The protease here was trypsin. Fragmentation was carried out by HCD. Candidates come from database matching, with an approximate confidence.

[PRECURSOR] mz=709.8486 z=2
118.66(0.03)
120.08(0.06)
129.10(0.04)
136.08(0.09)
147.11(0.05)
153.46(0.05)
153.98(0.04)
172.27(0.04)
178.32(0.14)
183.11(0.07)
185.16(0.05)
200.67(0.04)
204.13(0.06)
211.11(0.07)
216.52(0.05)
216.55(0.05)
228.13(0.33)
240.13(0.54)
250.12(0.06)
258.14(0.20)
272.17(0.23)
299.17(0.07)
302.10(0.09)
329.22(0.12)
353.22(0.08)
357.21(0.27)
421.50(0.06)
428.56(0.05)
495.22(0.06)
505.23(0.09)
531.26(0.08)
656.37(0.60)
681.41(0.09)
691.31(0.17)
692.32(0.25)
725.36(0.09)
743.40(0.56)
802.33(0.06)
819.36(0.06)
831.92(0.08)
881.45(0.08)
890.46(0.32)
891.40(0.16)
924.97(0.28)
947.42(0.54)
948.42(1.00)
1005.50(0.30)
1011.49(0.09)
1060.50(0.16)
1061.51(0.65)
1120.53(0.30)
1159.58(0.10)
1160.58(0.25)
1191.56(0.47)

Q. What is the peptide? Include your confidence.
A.
#1 LNADDFSPSSIPR (0.99)

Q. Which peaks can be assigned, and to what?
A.
120.08 → immonium F
211.11 → b2-NH3
228.13 → b2
272.17 → y2
299.17 → b3
302.10 → int(ADD)
656.37 → y6
743.40 → y7
1005.50 → y9
1120.53 → y10
1191.56 → y11